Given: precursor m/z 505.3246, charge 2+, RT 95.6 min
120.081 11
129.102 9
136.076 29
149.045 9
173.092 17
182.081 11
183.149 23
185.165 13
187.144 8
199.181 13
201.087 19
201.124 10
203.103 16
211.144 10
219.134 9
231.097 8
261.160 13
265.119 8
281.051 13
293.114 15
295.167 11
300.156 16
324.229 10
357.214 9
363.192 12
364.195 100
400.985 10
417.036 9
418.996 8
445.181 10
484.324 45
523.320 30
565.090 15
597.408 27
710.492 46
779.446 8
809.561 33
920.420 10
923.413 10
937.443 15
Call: AEVLLPRLV, 0.99
Mods: none
Chemical formula: C47H84N12O12
Calculated mass: 1008.6332 Da
Precursor mass error: +1.5 ppm
Bond coverage: 4 of 8
Organism: Homo sapiens
Precursor neutral mass: 1008.635 Da
Identified fragments: 710.492 = y6; 484.324 = y4; 809.561 = y7; 597.408 = y5; 201.087 = b2; 173.092 = a2; 300.156 = b3; 324.229 = int LLP

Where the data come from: The sample under study is from Homo sapiens. Recorded for this sample: material: primary tumor tissue (large intestine); clinical group: mucinous adenocarcinoma; extract: HLA class I peptides (W6/32 immunoprecipitation). Sample preparation did not include digestion with a protease. Acquired on Orbitrap Ascend.